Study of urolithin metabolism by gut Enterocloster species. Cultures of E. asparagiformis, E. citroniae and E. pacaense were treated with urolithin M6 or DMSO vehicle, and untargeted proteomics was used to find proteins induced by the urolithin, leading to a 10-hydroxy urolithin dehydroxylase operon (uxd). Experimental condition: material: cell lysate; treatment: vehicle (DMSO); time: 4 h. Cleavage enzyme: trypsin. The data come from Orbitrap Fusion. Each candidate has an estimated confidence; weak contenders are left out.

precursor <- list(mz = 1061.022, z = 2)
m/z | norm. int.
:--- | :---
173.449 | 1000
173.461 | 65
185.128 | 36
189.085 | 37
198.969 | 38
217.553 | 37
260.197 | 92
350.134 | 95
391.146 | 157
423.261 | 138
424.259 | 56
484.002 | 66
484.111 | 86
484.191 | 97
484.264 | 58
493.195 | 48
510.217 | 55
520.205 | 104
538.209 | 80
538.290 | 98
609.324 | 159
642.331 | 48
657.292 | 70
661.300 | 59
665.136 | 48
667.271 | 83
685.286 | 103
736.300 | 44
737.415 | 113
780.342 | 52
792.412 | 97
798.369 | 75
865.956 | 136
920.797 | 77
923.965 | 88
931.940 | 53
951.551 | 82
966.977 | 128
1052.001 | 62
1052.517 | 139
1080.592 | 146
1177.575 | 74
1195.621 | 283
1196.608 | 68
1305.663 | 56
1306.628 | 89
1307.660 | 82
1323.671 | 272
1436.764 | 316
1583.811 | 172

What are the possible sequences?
{"TSSDFFLQDETLKADYLK": 0.99}

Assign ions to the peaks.
260.197: y2; 423.261: y3; 538.290: y4; 609.324: y5; 737.415: y6; 951.551: y8; 1080.592: y9; 1195.621: y10; 1323.671: y11; 1436.764: y12; 1583.811: y13; 792.412: y13++; 865.956: y14++; 966.977: y16++; 189.085: b2; 391.146: b4; 538.209: b5; 685.286: b6; 798.369: b7; 1305.663: y11-H2O; 520.205: b5-H2O; 667.271: b6-H2O; 780.342: b7-H2O; 510.217: a5; 657.292: a6; 1052.001: parent-H2O++; 1052.517: parent-NH3++; 350.134: internal-SDF

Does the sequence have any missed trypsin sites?
It contains 1, located after K13.

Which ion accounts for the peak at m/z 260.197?
The ion at m/z 260.197 is y2, corresponding to the last 2 residues (LK), charge 1+.